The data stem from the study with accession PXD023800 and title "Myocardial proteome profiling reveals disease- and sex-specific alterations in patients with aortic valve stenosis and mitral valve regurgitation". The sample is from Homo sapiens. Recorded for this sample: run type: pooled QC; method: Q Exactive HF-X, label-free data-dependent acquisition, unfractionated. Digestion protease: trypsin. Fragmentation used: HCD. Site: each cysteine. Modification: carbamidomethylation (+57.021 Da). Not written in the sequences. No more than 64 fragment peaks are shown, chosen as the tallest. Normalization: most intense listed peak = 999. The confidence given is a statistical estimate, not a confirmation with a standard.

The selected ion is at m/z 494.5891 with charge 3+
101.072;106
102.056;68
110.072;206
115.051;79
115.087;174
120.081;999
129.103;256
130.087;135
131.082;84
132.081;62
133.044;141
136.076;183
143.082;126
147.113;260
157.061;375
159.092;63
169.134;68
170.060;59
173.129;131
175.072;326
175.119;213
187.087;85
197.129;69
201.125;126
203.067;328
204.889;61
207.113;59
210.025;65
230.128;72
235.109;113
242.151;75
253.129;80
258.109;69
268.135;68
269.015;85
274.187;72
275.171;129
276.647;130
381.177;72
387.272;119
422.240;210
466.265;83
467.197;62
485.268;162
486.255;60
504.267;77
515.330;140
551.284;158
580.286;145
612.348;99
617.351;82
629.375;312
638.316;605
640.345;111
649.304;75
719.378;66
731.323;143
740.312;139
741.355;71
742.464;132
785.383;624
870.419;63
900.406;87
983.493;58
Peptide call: GAHSNLCINQLVR
Posterior probability: 0.90
Modified residues: only the fixed ones | Theoretical neutral mass: 1480.7569 Da | Precursor error: -7.7 ppm | Share of listed intensity explained: 19% | Bond coverage: 8 of 12 | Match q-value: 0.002 | From protein: Isovaleryl-CoA dehydrogenase, mitochondrial (IVD, P26440) | Position in protein: 130-142 | Peptide ends: one end was not made by the enzyme | Residues the ladder does not order: G1-N5
Peak assignments:
101.072;106 [a2+]
102.056;68 [unknown]
110.072;206 [imm. H]
115.051;79 [unknown]
115.087;174 [unknown]
120.081;999 [unknown]
129.103;256 [unknown]
130.087;135 [unknown]
131.082;84 [unknown]
132.081;62 [unknown]
133.044;141 [imm. C(cam)]
136.076;183 [unknown]
143.082;126 [unknown]
147.113;260 [unknown]
157.061;375 [unknown]
159.092;63 [unknown]
169.134;68 [unknown]
170.060;59 [unknown]
173.129;131 [unknown]
175.072;326 [unknown]
175.119;213 [y1+]
187.087;85 [unknown]
197.129;69 [unknown]
201.125;126 [unknown]
203.067;328 [unknown]
204.889;61 [unknown]
207.113;59 [unknown]
210.025;65 [unknown]
230.128;72 [unknown]
235.109;113 [unknown]
242.151;75 [unknown]
253.129;80 [unknown]
258.109;69 [unknown]
268.135;68 [unknown]
269.015;85 [unknown]
274.187;72 [y2+]
275.171;129 [unknown]
276.647;130 [unknown]
381.177;72 [unknown]
387.272;119 [y3+]
422.240;210 [unknown]
466.265;83 [unknown]
467.197;62 [b5+]
485.268;162 [unknown]
486.255;60 [unknown]
504.267;77 [unknown]
515.330;140 [y4+]
551.284;158 [unknown]
580.286;145 [b6+]
612.348;99 [y5-NH3+]
617.351;82 [unknown]
629.375;312 [y5+]
638.316;605 [unknown]
640.345;111 [unknown]
649.304;75 [unknown]
719.378;66 [unknown]
731.323;143 [unknown]
740.312;139 [b7+]
741.355;71 [unknown]
742.464;132 [y6+]
785.383;624 [unknown]
870.419;63 [unknown]
900.406;87 [unknown]
983.493;58 [unknown]